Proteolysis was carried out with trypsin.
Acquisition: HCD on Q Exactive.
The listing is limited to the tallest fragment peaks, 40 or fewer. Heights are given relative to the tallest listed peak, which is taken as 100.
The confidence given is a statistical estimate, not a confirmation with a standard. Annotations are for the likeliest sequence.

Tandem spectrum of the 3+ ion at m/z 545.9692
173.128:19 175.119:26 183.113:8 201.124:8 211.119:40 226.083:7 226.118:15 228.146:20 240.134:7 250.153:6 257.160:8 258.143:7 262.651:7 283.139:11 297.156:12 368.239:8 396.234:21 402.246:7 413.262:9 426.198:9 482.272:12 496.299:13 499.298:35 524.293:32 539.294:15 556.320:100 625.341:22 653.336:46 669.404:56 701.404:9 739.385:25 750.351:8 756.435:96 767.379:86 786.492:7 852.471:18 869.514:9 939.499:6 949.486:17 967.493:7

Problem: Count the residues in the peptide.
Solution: The peptide has 15 residues.

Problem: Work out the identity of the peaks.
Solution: 175.119 = y1 | 402.246 = y3 | 499.298 = y4 | 250.153 = y4^2 | 556.320 = y5 | 669.404 = y6 | 756.435 = y7 | 869.514 = y8 | 228.146 = b2 | 396.234 = b4 | 524.293 = b5 | 262.651 = b5^2 | 653.336 = b6 | 767.379 = b7 | 967.493 = b9 | 257.160 = y2-NH3 | 482.272 = y4-NH3 | 539.294 = y5-NH3 | 211.119 = b2-NH3 | 750.351 = b7-NH3 | 949.486 = b9-H2O | 368.239 = a4 | 496.299 = a5 | 625.341 = a6 | 739.385 = a7 | 939.499 = a9 | 173.128 = internal IS-CO | 183.113 = internal IS-H2O | 201.124 = internal IS | 226.118 = internal PQ | 240.134 = internal SLG-H2O | 258.143 = internal SLG | 283.139 = internal GPQ | 297.156 = internal PAQ | 426.198 = internal PAQE

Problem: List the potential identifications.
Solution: ARPAQENISLGPQVR
Match probability: 99%

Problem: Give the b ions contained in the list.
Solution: b2, b4, b5, b6, b7 and b9.

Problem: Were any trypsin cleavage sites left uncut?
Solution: Zero.